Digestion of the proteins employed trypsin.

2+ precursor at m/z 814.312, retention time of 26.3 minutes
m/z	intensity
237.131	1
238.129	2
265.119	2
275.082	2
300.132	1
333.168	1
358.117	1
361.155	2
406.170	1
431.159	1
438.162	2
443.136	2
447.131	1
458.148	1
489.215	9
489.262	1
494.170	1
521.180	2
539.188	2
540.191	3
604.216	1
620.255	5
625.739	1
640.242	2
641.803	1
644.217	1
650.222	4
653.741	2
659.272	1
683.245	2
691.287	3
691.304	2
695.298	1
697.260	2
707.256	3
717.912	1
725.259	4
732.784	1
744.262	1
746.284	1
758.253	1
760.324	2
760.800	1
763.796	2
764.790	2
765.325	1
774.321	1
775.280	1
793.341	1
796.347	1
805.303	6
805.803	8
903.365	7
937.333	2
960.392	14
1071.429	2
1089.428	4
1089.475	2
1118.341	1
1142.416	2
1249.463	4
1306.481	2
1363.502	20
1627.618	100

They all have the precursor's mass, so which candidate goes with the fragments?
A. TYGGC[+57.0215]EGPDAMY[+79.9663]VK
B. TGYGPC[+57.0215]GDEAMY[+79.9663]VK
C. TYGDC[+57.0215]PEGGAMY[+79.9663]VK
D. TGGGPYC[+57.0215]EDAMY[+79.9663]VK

A
Looking at matched b and y ions, we get 15 for A, 8 for B, 9 for C and 5 for D.

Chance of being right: 0.99
Peak identities:
| m/z | ion |
|---|---|
| 265.119 | b2+ |
| 275.082 | int GGC[+57.0215] |
| 361.155 | b4-H2O+ |
| 489.215 | y3+ |
| 521.180 | b5-H2O+ |
| 539.188 | b5+ |
| 620.255 | y4+ |
| 650.222 | b6-H2O+ |
| 653.741 | y11++ |
| 691.287 | y5+ |
| 697.260 | a7+ |
| 707.256 | b7-H2O+ |
| 725.259 | b7+ |
| 763.796 | y13++ |
| 765.325 | parent-H3PO4++ |
| 805.303 | parent-H2O++ |
| 805.803 | parent-NH3++ |
| 903.365 | y7+ |
| 937.333 | b9+ |
| 960.392 | y8+ |
| 1071.429 | y9-H2O+ |
| 1089.428 | y9+ |
| 1249.463 | y10+ |
| 1306.481 | y11+ |
| 1363.502 | y12+ |
| 1627.618 | parent+ |